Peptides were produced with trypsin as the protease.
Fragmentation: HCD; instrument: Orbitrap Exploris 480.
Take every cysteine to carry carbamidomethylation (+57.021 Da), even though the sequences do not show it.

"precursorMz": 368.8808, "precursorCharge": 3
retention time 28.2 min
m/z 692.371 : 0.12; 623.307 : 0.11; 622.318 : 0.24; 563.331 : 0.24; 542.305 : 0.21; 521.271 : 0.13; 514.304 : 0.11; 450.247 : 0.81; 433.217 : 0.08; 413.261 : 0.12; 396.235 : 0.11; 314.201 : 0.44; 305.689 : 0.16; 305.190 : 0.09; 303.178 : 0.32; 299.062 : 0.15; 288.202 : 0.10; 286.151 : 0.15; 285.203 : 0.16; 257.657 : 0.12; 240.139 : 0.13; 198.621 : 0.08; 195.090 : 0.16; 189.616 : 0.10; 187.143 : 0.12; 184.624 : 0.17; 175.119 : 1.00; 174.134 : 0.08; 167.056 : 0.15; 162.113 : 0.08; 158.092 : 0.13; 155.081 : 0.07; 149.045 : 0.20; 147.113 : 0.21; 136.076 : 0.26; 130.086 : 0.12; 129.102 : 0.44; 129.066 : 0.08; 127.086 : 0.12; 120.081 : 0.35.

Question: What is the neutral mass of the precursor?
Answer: It is 1103.621 Da, since (m/z − 1.00728) × 3 gives that value.

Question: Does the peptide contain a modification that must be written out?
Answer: No, none to report.

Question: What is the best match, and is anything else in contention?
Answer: RKQELFQR, 0.99

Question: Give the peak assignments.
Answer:
ion	m/z
y1	175.12
y2	303.18
y3	450.25
y4	563.33
y5	692.37
b2	285.20
b3	413.26
b4	542.31
y1-NH3	158.09
y2-NH3	286.15
y3-NH3	433.22
b3-NH3	396.24
b3-NH3++	198.62
imm. F	120.08

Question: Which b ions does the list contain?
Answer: b2, b3 and b4.

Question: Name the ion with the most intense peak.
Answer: m/z: 175.119 | Ion: y1 | Description: the last residue (R), charge 1+